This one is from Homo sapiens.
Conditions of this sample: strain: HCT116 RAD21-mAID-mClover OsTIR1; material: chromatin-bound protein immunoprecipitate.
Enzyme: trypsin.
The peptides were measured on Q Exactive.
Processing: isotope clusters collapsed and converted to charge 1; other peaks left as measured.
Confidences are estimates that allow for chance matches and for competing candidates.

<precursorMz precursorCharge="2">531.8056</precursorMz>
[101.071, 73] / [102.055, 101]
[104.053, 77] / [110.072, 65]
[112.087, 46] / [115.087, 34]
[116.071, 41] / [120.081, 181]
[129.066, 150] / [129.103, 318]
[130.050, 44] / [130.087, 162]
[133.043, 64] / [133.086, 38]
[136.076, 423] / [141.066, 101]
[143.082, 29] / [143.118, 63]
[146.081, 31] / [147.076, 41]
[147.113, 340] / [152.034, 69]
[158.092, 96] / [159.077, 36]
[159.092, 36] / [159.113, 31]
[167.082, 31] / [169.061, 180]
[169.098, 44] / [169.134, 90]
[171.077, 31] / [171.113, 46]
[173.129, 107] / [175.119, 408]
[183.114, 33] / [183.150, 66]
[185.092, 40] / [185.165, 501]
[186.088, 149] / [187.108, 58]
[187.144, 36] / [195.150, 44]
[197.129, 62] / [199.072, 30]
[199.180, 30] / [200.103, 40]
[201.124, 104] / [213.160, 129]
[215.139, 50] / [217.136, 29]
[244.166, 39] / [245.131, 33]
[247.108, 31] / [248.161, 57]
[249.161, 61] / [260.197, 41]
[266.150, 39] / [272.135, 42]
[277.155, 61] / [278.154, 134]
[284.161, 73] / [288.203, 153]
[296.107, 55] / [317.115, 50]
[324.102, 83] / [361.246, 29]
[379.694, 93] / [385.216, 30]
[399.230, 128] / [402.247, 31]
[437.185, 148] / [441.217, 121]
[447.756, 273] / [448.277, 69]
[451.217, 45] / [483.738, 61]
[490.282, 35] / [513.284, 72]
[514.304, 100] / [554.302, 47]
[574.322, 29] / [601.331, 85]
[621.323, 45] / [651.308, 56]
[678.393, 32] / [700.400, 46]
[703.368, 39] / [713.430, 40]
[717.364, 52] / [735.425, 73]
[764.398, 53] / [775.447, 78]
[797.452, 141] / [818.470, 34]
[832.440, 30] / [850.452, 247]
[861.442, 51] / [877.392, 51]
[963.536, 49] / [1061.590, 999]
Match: VLDSSISTLK, 99%
Modified residues: none
Chemical formula: C46H83N11O17
Monoisotopic mass: 1061.5968 Da
Precursor mass error: -0.2 ppm
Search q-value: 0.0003
Source protein: Transcription termination factor 1, mitochondrial (MTERF1, Q99551)
Location: 351-360
Order not shown by the fragments: S4-I6
What each peak is: 129.103 (y1-H2O); 130.087 (y1-NH3); 147.113 (y1); 185.165 (a2); 195.150 (b2-H2O); 213.160 (b2); 260.197 (y2); 361.246 (y3); 448.277 (y4); 735.425 (y7); 832.440 (y8-H2O); 850.452 (y8); 963.536 (y9)